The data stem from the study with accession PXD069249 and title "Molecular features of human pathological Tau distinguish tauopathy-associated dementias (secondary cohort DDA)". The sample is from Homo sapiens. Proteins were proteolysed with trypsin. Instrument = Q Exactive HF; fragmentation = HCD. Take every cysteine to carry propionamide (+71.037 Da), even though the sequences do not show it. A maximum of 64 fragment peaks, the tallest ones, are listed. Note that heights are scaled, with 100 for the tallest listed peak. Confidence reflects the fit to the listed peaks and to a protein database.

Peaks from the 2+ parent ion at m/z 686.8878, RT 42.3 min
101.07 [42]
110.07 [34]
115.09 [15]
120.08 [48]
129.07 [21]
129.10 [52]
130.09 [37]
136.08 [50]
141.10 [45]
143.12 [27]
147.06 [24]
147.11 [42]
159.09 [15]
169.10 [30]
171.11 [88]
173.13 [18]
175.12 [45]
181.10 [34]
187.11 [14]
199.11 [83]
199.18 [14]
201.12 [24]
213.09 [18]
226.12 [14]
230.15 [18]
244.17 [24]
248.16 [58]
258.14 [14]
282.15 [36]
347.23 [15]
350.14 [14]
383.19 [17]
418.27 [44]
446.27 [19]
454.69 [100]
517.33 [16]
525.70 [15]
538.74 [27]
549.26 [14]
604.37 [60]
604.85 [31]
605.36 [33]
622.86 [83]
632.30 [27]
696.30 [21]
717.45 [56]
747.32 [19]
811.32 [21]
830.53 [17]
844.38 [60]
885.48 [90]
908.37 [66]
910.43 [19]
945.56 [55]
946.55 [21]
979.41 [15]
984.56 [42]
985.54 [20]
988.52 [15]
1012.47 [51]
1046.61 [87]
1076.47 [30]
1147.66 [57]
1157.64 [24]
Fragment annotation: y1 +K at 147.11, y2 +T at 248.16, y3 +V at 347.23, y4 +A at 418.27, y5 +V at 517.33, y6 +S at 604.37, y7 +I at 717.45, y8 +L at 830.53, y9 +S[Formyl] at 945.56, y10 +T at 1046.61, y11 +T at 1147.66, y12^2 +P at 622.86, b2 +GA at 129.07, b3 +P at 226.12, y1-18 at 129.10, y1-17 at 130.09, y2-18 at 230.15, a2 at 101.07, int(SVA) at 258.14
Ranking:
#1 GAPTTS[Formyl]LISVAVTK (confidence 90%)
Modifications: formylation on S6
Chemical formula: C60H105N15O21
Backbone bonds with an ion: 12 of 13
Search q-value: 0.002
Protein match: Alpha-aminoadipic semialdehyde dehydrogenase (ALDH7A1, P49419)
Organism: Homo sapiens